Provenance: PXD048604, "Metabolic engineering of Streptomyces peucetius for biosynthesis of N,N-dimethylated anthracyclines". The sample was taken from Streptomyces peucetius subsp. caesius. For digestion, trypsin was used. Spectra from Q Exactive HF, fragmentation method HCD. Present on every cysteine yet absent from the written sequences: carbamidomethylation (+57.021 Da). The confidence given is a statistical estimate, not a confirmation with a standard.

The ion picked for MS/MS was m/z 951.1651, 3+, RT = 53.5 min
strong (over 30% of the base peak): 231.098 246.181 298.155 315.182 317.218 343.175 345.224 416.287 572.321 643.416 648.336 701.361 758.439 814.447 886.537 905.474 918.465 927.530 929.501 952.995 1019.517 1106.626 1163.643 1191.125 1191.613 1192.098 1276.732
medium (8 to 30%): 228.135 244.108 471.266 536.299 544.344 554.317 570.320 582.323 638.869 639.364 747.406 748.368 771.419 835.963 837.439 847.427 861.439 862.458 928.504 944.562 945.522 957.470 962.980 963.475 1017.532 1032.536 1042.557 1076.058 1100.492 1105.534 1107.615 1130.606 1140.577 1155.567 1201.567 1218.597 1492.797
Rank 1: VGWKTEIIDSTESELGGYKDVQVAVK (prob. 0.99)
Molecular formula: C127H203N31O43
Share of listed intensity explained: 59%
Bonds covered: 18 of 25
Neutral mass: 2850.473 Da
Order not shown by the fragments: V1-W3, S10-E12, S13-E14, G17-Y18, V25-K26
Peak annotations: {"internal VQ": 228.14, "internal TE": 231.10, "internal GW": 244.11, "y(2)": 246.18, "a(3)": 315.18, "y(3)": 317.22, "b(3)": 343.18, "y(4)": 416.29, "b(4)": 471.27, "y(5)": 544.34, "b(5)-H2O": 554.32, "b(5)": 572.32, "y(11)²⁺": 582.32, "y(12)²⁺": 638.87, "y(6)": 643.42, "b(6)": 701.36, "y(7)": 758.44, "b(7)": 814.45, "y(8)": 886.54, "y(17)²⁺": 905.47, "b(8)": 927.53, "y(18)²⁺": 962.98, "y(18)²⁺ M+1": 963.48, "y(19)²⁺": 1019.52, "b(9)": 1042.56, "y(20)²⁺": 1076.06, "y(10)": 1106.63, "y(21)²⁺": 1140.58, "y(11)": 1163.64, "y(22)²⁺": 1191.13, "b(22)²⁺": 1218.60, "y(12)": 1276.73, "y(14)": 1492.80}